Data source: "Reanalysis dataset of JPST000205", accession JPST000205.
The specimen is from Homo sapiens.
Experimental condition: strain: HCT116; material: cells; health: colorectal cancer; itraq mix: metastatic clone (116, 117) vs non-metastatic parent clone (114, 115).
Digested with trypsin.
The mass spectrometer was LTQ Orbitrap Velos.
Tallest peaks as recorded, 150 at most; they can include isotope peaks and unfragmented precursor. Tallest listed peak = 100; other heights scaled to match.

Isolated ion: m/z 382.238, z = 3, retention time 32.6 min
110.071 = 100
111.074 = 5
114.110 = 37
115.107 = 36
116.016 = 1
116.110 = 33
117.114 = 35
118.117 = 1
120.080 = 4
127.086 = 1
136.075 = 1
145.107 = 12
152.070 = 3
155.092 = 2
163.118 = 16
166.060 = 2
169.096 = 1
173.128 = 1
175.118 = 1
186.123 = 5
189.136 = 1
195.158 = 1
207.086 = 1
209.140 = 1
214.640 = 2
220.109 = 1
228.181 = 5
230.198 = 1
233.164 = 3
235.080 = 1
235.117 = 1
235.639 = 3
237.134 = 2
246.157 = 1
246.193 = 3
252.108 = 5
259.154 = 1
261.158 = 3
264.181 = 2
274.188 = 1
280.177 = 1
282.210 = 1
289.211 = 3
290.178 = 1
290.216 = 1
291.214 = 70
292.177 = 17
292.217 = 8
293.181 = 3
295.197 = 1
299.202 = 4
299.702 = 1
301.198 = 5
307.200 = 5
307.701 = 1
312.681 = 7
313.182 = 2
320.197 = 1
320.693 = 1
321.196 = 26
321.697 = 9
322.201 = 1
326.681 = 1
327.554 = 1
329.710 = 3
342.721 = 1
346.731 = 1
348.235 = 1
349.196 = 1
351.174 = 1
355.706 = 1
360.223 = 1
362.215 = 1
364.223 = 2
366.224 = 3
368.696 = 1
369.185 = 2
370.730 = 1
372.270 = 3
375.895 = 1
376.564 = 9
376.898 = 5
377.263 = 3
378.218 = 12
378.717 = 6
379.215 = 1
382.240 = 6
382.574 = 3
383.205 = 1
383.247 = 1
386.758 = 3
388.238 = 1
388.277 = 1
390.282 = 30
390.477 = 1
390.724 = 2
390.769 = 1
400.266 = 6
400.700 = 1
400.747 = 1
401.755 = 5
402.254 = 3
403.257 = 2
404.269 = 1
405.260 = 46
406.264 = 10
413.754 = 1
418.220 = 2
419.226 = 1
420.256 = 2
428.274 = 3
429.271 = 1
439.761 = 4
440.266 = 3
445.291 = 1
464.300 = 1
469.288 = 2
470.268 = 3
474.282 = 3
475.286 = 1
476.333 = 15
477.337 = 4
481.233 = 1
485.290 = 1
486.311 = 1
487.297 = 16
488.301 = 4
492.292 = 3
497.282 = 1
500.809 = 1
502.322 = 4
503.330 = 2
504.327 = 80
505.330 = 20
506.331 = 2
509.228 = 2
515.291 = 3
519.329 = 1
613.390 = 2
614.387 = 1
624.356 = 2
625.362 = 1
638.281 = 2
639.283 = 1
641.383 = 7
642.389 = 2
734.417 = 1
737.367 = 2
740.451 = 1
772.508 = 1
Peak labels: 291.214: y1 | 390.282: y2 | 740.451: y5 | 370.730: y5^2 | 292.177: b1 | 405.260: b2 | 504.327: b3 | 641.383: b4 | 321.196: b4^2 | 378.218: b5^2 | 274.188: y1-17 | 372.270: y2-18 | 486.311: y3-18 | 487.297: y3-17 | 624.356: y4-17 | 312.681: y4-17^2 | 362.215: y5-17^2 | 264.181: a1 | 377.263: a2 | 476.333: a3 | 613.390: a4 | 376.564: precursor-17^3 | 382.240: precursor^3 | 209.140: int VH-28 | 237.134: int VH | 252.108: int HN | 351.174: int VHN | 110.071: imm. H | 120.080: imm. F | 145.107: tag ion | 114.110: tag reporter | 115.107: tag reporter | 116.110: tag reporter | 117.114: tag reporter | 111.074: imm. H isotope | 118.117: tag reporter isotope | 292.217: y1 isotope | 293.181: b1 isotope | 313.182: y4-17^2 isotope | 321.697: b4^2 isotope | 322.201: b4^2 2nd isotope | 376.898: precursor-17^3 isotope | 378.717: b5^2 isotope | 379.215: b5^2 2nd isotope | 382.574: precursor^3 isotope | 406.264: b2 isotope | 477.337: a3 isotope | 488.301: y3-17 isotope | 505.330: b3 isotope | 506.331: b3 2nd isotope | 625.362: y4-17 isotope | 642.389: b4 isotope
Matches:
1. (+144.10)-FLVHNVK(+144.10) (prob. 99%)
Chemical formula: C49[13C]6H89N13[15N]2O11
Calculated mass: 1143.7008 Da
Bonds covered: 6 of 6
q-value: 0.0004
Protein's organism: Homo sapiens
Neutral mass: 1143.692 Da